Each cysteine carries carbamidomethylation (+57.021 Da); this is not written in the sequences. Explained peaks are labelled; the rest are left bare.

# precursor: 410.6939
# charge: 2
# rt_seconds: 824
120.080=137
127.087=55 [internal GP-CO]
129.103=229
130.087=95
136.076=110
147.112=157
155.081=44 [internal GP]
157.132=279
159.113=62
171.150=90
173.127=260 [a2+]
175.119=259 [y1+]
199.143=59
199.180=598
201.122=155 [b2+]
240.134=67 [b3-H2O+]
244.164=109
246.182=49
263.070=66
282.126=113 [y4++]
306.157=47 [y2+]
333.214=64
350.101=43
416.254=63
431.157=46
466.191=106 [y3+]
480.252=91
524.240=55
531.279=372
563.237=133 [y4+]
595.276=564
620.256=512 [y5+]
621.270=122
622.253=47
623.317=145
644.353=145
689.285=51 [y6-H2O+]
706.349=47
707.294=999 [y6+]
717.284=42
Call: ISGPCMR
Confidence: 0.99
Modified residues: only the fixed ones | Chemical formula: C32H57N11O10S2 | Monoisotopic mass: 819.3731 Da | Precursor mass error: +0.1 ppm | Matched intensity: 42% | Order not fixed by the main ion series: none

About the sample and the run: The sample originates from Arabidopsis thaliana. Experimental condition: strain: Col-0; material: seedling nuclei; time: 15-day-old seedlings; medium: MS medium with 1% sucrose; extract: nuclear protein extract. Proteins were proteolysed with trypsin. Measured on Q Exactive Plus.